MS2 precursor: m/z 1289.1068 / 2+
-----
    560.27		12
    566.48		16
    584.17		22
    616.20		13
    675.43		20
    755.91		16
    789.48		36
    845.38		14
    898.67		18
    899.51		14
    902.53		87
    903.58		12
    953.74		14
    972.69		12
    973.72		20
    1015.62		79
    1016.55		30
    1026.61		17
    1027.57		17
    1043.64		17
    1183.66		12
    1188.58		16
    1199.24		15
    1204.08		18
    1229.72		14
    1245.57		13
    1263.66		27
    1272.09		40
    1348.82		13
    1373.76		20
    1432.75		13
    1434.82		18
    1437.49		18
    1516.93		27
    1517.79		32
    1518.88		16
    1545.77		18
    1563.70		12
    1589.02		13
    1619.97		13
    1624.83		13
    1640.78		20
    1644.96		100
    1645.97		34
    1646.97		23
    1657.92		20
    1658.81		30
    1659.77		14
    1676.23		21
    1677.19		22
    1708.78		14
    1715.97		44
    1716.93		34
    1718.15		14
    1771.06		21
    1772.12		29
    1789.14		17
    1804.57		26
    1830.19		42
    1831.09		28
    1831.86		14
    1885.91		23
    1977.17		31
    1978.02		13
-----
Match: GNGGTDVFNAGAGDDTIIINDDNLAK (prob. 0.90)
Modifications: none
Calculated monoisotopic mass: 2576.1991 Da
Backbone bonds with an ion: 11 of 25
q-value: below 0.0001
Neutral mass: 2576.199 Da
Peaks accounted for: 560.27 y5 | 584.17 b7-NH3 | 675.43 y6 | 789.48 y7 | 845.38 b9-NH3 | 902.53 y8 | 903.58 y8 M+1 | 972.69 b11-H2O | 973.72 b11-NH3 | 1015.62 y9 | 1016.55 y9 M+1 | 1043.64 b12-H2O | 1229.72 y11 | 1348.82 b15 | 1432.75 b16-NH3 | 1516.93 y14 | 1545.77 b17-NH3 | 1644.96 y16 | 1645.97 y16 M+1 | 1657.92 b18-H2O | 1658.81 b18-NH3 | 1659.77 b18-NH3 M+1 | 1715.97 y17 | 1716.93 y17 M+1 | 1771.06 b19-H2O | 1789.14 b19 | 1830.19 y18 | 1831.09 y18 M+1 | 1885.91 b20-NH3 | 1977.17 y19 | 1978.02 y19 M+1

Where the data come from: The study covers Bathymodiolus thermophilus and Bathymodiolus azoricus. Sample conditions: material: gill tissue. The digest was prepared with trypsin. Fragments were measured at unit resolution, so match them within 0.5 m/z.